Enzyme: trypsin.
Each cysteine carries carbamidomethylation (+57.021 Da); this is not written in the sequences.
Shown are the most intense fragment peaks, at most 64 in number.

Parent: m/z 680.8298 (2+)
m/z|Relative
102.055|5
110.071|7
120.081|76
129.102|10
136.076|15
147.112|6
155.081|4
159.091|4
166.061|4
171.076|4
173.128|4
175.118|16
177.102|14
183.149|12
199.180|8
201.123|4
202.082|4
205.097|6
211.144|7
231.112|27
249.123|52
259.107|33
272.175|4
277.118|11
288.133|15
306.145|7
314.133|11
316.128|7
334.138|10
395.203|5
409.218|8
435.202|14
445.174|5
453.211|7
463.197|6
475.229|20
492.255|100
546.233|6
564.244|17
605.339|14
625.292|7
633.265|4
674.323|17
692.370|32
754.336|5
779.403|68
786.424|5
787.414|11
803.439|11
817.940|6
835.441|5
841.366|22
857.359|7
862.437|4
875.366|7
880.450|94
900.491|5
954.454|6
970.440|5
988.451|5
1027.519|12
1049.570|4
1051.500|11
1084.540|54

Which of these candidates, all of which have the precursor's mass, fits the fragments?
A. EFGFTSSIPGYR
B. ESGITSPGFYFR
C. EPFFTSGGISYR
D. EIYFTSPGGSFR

The answer is A, EFGFTSSIPGYR.

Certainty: 0.99
Labelled peaks: 492.255: y_4, 880.450: y_8, 120.081: F immonium, 779.403: y_7, 1084.540: y_10, 249.123: a_2, 259.107: b_2-H2O, 692.370: y_6, 475.229: y_4-NH3, 564.244: b_5-H2O, 175.118: y_1, 136.076: Y immonium, 177.102: internal FG-CO, 605.339: y_5, 183.149: internal IP-CO, 1027.519: y_9, 277.118: b_2, 334.138: b_3, 453.211: internal FGFT, 306.145: a_3, 316.128: b_3-H2O, 211.144: internal IP, 463.197: b_4-H2O, 205.097: internal FG, 102.055: a_1, 395.203: y_3, 155.081: internal PG, 862.437: y_8-H2O, 173.128: internal SI-CO, 201.123: internal SI